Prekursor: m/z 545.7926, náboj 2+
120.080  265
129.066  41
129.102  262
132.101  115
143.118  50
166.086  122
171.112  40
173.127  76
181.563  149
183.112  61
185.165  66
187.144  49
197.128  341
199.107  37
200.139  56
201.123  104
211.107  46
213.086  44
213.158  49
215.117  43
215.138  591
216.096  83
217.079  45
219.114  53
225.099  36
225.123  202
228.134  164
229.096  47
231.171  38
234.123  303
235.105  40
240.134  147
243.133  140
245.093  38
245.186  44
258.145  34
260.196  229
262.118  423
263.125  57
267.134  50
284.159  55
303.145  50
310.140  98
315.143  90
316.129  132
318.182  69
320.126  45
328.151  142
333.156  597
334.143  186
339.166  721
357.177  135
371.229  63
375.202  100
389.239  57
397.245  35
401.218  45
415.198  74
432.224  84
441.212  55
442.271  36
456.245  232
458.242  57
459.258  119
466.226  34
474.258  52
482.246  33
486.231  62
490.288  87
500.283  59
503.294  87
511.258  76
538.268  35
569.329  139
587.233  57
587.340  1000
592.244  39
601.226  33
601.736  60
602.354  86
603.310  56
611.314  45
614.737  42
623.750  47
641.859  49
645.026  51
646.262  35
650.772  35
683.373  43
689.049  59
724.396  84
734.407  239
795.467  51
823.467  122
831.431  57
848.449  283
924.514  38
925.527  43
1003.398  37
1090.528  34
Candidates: {"ELNFPTEKL": "99%"}
Chemical formula: C50H79N11O16 | Theoretical neutral mass: 1089.5706 Da | Precursor mass error: +0.0 ppm | Matched intensity: 43% | Bonds covered: 7 of 8 | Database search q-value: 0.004 | Species: Homo sapiens
Identified fragments: y5 at 587.340, b3-H2O at 339.166, a2 at 215.138, y7 at 848.449, immonium F at 120.080, y6 at 734.407, int(PTEK) at 456.245, y2 at 260.196, b2-H2O at 225.123, int(PTE) at 328.151, b2 at 243.133, y5-H2O at 569.329, b3 at 357.177, y1 at 132.101, int(LNF) at 375.202, int(PTE-H2O) at 310.140, y4 at 490.288, y3-H2O at 371.229, b4-H2O at 486.231, y3 at 389.239

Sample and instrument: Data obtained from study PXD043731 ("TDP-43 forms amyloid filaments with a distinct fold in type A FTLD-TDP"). The specimen is from Homo sapiens. Proteolysis: chymotrypsin. Fragmentation: HCD; instrument: Orbitrap Eclipse.